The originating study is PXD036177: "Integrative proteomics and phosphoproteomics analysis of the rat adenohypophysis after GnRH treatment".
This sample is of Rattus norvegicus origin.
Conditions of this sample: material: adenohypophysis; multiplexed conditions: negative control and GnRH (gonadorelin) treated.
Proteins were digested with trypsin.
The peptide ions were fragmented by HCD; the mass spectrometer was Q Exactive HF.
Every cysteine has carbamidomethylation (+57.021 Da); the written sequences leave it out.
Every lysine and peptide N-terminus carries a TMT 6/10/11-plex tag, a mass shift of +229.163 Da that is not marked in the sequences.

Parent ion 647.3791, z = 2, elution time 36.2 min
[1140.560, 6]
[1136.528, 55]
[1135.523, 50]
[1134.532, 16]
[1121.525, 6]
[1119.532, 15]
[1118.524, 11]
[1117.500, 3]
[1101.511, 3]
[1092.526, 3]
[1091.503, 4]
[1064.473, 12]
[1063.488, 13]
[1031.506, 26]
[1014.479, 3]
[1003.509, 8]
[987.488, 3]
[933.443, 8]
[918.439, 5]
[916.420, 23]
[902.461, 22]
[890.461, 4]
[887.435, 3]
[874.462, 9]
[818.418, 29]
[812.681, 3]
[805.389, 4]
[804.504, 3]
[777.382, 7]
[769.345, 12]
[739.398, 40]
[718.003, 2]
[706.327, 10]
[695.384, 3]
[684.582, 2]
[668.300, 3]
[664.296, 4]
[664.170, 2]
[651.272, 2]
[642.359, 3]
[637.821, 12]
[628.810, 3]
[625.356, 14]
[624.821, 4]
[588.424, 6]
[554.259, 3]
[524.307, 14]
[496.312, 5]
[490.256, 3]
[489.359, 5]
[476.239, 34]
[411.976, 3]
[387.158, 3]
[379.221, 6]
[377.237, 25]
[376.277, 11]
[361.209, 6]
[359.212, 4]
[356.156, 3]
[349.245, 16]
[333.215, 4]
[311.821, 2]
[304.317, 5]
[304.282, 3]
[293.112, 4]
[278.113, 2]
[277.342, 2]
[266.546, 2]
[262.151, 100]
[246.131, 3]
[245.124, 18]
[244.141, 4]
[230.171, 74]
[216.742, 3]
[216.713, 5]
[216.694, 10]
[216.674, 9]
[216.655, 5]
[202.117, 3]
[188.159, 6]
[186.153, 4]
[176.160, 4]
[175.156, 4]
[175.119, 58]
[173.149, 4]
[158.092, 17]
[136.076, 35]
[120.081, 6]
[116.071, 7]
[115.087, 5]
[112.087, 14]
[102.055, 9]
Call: EMTDVLK
Confidence in the match: 90%
PTMs: only the fixed ones
Molecular formula: C51[13C]8H102N10[15N]2O17S
Calculated monoisotopic mass: 1292.7416 Da
Precursor mass error: +1.6 ppm
Matched intensity: 12%
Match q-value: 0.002
Source protein: Transcription elongation factor SPT5 (Supt5h, A0A8I5ZR84)
Order taken from the database: T3-D4
Ion assignments: y1 +K (376.277), y2 +L (489.359), y3 +V (588.424), y5 +TD (804.504), b1 +E (359.212), b2 +M (490.256), b4 +TD (706.327), b5 +V (805.389), immonium E (102.055), intact tag (230.171)
Likely interfering peptide: FFTNYESR (2+, m/z 646.83): y1 (175.119), y2 (262.151), b2 (524.307), y4 (554.259), b3 (625.356), y5 (668.300), b4 (739.398), y6 (769.345), b5 (902.461), y7 (916.420), b6 (1031.506)